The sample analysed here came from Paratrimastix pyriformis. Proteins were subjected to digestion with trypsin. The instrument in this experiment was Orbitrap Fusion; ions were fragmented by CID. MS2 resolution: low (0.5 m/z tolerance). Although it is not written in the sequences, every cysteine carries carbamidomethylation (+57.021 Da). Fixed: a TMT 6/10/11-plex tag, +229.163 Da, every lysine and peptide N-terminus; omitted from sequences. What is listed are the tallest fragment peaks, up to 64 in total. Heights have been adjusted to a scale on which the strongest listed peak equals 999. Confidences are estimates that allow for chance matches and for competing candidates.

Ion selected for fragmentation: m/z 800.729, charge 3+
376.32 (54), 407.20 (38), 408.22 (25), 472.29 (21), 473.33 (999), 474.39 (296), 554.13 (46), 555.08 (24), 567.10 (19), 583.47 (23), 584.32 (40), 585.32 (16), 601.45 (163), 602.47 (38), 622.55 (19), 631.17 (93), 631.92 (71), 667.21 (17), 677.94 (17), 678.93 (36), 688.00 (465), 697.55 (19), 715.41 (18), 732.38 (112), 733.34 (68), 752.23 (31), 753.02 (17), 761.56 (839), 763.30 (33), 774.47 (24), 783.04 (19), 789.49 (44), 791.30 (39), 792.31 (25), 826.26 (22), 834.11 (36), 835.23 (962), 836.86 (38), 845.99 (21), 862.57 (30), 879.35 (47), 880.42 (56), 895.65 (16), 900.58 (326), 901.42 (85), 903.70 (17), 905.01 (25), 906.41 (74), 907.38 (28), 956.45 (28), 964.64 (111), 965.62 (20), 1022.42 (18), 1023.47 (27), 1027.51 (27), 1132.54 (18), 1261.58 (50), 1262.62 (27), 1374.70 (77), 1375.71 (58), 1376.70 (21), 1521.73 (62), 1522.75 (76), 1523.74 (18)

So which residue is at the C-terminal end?
Lysine [K].

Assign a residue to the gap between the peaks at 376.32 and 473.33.
The difference is 97.01, which corresponds to proline (P), residue mass 97.05.

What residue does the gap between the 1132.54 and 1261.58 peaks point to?
The spacing comes out at 129.04. That corresponds to glutamate (E), residue mass 129.04.

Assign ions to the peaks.
y1+ +K 376.32, y2+ +P 473.33, y3+ +Q 601.45, y4+ +M 732.38, b5+ 791.30, b6+ +D 906.41, b8+ +PE 1132.54, b9+ +E 1261.58, b9++ 631.17, b10+ +L 1374.70, b10++ 688.00, b11+ +F 1521.73, b11++ 761.56, b12++ +F 835.23, b13++ +M 900.58, b14++ +Q 964.64, y3-H2O+ 583.47, y5-NH3+ 862.57, b10-H2O++ 678.93, y2+ isotope 474.39, y3+ isotope 602.47, y4+ isotope 733.34, b5+ isotope 792.31, b6+ isotope 907.38, b9+ isotope 1262.62, b10+ isotope 1375.71

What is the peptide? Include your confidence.
SEESEDPEELFFMQPK [secure]

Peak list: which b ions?
b5, b6, b8, b9, b10, b11, b12, b13 and b14.

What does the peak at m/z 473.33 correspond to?
Ion y2+ is the peak at m/z 473.33: the last 2 residues (PK), charge 1+.